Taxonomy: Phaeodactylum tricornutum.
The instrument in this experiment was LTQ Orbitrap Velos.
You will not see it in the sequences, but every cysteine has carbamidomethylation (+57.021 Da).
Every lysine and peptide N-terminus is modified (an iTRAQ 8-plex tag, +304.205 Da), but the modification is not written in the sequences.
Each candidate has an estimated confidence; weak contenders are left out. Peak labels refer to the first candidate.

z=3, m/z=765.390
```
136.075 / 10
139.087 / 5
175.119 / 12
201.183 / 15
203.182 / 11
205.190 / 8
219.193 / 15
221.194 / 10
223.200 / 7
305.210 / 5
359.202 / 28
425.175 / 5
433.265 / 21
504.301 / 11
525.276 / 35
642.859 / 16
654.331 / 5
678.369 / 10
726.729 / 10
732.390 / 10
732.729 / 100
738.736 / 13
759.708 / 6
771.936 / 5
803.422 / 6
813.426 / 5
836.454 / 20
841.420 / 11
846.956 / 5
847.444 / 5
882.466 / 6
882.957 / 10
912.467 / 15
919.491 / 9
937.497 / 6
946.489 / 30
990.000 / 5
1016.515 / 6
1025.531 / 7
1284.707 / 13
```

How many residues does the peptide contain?
It has 15 residues.

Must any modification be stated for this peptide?
Yes, phosphorylation on S12.

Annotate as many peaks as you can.
p-H3PO4+++ 732.729
y5-H3PO4 525.276
y3 359.202
b1 433.265
b10++ 836.454
y9-H3PO4++ 642.859
b6 912.467
y9-H3PO4 1284.707
y1 175.119
b2 504.301
b5 841.420
y14-H3PO4++ isotope 882.957
imm Y 136.075
b4 678.369
b12-H3PO4++ 919.491
y14-H3PO4++ 882.466
p-NH3+++ 759.708
y12-H3PO4++ 803.422
intact tag 305.210
b9++ 771.936
y13-H3PO4++ isotope 847.444
y13-H3PO4++ 846.956
a5 813.426

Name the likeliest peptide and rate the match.
QASSYAPTKEPS[+79.9663]PSR, almost certain

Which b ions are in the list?
b1, b2, b4, b5, b6, b9 and b10.

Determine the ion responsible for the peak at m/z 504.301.
The signal at m/z 504.301 corresponds to b2, namely the first 2 residues (QA), charge 1+.

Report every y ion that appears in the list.
y1 and y3.